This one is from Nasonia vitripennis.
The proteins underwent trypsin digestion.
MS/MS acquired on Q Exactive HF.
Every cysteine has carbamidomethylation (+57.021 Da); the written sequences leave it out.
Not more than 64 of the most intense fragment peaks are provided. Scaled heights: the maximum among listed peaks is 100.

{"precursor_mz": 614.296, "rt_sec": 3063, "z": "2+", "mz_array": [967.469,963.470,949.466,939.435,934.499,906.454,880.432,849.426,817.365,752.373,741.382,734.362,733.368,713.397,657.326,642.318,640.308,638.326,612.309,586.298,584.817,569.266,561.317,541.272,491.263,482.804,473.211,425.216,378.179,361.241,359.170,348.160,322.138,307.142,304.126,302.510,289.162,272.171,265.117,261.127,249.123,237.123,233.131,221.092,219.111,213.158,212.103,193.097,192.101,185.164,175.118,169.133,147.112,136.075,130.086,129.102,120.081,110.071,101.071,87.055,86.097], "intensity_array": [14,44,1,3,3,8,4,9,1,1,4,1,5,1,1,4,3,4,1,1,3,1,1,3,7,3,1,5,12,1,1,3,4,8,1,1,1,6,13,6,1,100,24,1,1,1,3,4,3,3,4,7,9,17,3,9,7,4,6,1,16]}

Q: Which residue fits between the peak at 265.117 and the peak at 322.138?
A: For a gap of 57.021, the match is glycine (G), with residue mass 57.021.

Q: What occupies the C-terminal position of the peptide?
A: Lysine, i.e. K.

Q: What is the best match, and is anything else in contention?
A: {"TYGGPNFLACK": "99%"}

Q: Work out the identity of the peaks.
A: imm(L/I) (86.097), imm(N) (87.055), imm(F) (120.081), y1-H2O (129.102), y1-NH3 (130.086), imm(Y) (136.075), y1 (147.112), internal YG-CO (193.097), internal PN (212.103), internal YG (221.092), a2 (237.123), b2 (265.117), b3-H2O (304.126), y2 (307.142), b3 (322.138), internal PNF (359.170), y3 (378.179), y7^2 (425.216), y4 (491.263), y5 (638.326), y6 (752.373), y7 (849.426), y8 (906.454), y9 (963.470)
Likely interfering peptide: M[Oxidation]ISFGDEATIK (2+, m/z 614.30): b2 (261.127), b3 (348.160), y3 (361.241), y7 (733.368), y8 (880.432), y9 (967.469)